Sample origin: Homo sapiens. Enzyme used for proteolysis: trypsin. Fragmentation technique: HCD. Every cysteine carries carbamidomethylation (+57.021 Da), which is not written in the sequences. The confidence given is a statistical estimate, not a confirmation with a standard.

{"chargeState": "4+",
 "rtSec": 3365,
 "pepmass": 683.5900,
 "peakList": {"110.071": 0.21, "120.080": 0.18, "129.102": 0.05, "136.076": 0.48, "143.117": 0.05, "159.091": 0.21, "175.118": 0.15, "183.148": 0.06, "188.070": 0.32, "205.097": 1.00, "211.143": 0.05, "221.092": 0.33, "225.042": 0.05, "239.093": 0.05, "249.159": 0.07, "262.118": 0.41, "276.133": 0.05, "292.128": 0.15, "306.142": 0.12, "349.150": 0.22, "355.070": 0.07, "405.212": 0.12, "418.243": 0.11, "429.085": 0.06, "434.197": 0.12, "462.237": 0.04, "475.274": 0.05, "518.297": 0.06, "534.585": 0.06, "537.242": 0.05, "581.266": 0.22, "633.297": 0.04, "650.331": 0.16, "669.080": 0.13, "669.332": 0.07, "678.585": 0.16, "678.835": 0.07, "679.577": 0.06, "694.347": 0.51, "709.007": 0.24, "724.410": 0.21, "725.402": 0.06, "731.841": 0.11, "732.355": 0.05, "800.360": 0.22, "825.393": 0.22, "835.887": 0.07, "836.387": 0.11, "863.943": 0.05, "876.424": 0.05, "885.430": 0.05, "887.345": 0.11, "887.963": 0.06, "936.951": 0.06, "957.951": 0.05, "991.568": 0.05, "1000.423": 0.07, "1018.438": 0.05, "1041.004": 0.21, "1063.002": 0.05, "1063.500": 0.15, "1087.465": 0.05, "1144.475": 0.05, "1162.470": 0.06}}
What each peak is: 175.118 y1; 434.197 y4; 581.266 y5; 694.347 y6; 825.393 y7; 1063.500 y9; 731.841 y13(2+); 800.360 y14(2+); 835.887 y15(2+); 1041.004 y19(2+); 885.430 b17(2+); 633.297 b6-H2O; 876.424 b17-H2O(2+); 306.142 a3; 276.133 internal GAF; 292.128 internal FGS; 405.212 internal LFGS; 110.071 immonium H; 120.080 immonium F; 136.076 immonium Y; 836.387 y15(2+) M+1
Assignment: (ac)-YGAFGLPITVAHVDGQTHMLFGSDR
Estimated confidence: very likely
Modified residues: acetylation on the N-terminus
Elemental formula: C123H183N33O36S
Mass error: +3.1 ppm
Taxon: Homo sapiens
Order taken from the database: Y1-L6, P7-V10, V13-Q16, G22-D24